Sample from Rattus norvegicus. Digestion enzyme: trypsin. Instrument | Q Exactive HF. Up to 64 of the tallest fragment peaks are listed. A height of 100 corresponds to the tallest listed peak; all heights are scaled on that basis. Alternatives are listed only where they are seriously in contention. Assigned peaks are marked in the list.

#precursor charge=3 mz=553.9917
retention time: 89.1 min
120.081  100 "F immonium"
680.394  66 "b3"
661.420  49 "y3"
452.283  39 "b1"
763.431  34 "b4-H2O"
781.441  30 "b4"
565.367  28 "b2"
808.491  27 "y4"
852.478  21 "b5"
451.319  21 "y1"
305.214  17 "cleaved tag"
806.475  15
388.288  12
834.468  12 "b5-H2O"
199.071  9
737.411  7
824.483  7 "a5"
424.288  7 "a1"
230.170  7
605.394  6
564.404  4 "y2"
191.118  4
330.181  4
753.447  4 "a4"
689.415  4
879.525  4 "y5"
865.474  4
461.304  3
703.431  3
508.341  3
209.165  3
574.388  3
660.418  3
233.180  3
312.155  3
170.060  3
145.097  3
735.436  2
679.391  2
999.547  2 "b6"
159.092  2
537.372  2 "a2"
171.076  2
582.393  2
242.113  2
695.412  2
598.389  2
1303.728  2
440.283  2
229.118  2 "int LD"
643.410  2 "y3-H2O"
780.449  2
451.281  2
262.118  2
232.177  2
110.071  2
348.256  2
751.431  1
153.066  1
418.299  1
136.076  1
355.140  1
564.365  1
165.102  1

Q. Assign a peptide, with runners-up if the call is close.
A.
* [TMTpro]-FLDTAFN[Ammonia-loss]LK[TMTpro] (prob. 0.90)

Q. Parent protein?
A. 2-oxoglutarate dehydrogenase-like, mitochondrial (Ogdhl, D3ZQD3), residues 995 to 1003.

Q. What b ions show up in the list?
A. b1, b2, b3, b4, b5 and b6.

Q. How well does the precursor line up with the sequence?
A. Computed m/z 553.9916, giving +0.2 ppm error.